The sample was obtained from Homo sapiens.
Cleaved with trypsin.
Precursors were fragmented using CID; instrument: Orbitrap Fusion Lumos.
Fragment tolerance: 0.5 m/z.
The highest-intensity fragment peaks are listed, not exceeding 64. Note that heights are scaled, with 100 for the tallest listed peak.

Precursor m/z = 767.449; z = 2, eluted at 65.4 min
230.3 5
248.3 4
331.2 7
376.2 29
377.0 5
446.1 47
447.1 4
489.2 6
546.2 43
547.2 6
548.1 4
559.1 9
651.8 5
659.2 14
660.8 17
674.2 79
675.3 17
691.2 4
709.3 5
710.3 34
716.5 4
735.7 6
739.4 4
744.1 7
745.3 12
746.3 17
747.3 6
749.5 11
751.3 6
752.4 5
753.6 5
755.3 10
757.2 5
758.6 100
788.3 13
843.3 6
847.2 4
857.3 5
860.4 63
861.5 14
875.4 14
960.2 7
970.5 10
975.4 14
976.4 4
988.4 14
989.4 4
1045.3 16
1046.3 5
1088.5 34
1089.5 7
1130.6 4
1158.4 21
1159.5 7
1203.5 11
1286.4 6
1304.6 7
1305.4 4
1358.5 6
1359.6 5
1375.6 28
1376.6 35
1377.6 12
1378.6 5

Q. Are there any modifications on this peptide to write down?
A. Yes, record a TMT 6/10/11-plex tag on the N-terminus and a TMT 6/10/11-plex tag on K10.

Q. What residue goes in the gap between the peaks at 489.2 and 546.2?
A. Gap of 57.0 observed, consistent with residue mass 57.0 for glycine (G).

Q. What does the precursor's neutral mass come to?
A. M = (m/z − 1.00728) × 2 = 1532.883 Da.

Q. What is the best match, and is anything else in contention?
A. [+229.1629]-TDLDNSIGIK[+229.1629]
Estimated probability: 0.99

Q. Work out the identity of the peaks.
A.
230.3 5 unassigned
248.3 4 unassigned
331.2 7 b1
376.2 29 y1
377.0 5 y1 iso1
446.1 47 b2
447.1 4 b2 iso1
489.2 6 y2
546.2 43 y3
547.2 6 y3 iso1
548.1 4 unassigned
559.1 9 b3
651.8 5 unassigned
659.2 14 y4
660.8 17 unassigned
674.2 79 b4
675.3 17 b4 iso1
691.2 4 unassigned
709.3 5 unassigned
710.3 34 unassigned
716.5 4 unassigned
735.7 6 unassigned
739.4 4 unassigned
744.1 7 unassigned
745.3 12 unassigned
746.3 17 y5
747.3 6 y5 iso1
749.5 11 unassigned
751.3 6 unassigned
752.4 5 unassigned
753.6 5 unassigned
755.3 10 unassigned
757.2 5 unassigned
758.6 100 parent-H2O²⁺
788.3 13 b5
843.3 6 y6-NH3
847.2 4 a6
857.3 5 b6-H2O
860.4 63 y6
861.5 14 y6 iso1
875.4 14 b6
960.2 7 unassigned
970.5 10 b7-H2O
975.4 14 y7
976.4 4 y7 iso1
988.4 14 b7
989.4 4 b7 iso1
1045.3 16 b8
1046.3 5 b8 iso1
1088.5 34 y8
1089.5 7 y8 iso1
1130.6 4 unassigned
1158.4 21 b9
1159.5 7 b9 iso1
1203.5 11 y9
1286.4 6 unassigned
1304.6 7 unassigned
1305.4 4 unassigned
1358.5 6 unassigned
1359.6 5 unassigned
1375.6 28 unassigned
1376.6 35 unassigned
1377.6 12 unassigned
1378.6 5 unassigned

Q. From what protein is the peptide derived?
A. ESF1 homolog (ESF1, Q9H501), residues 129 to 138.

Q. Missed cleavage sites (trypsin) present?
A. No site was missed.

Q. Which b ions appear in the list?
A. b1, b2, b3, b4, b5, b6, b7, b8 and b9.

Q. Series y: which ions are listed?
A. y1, y2, y3, y4, y5, y6, y7, y8 and y9.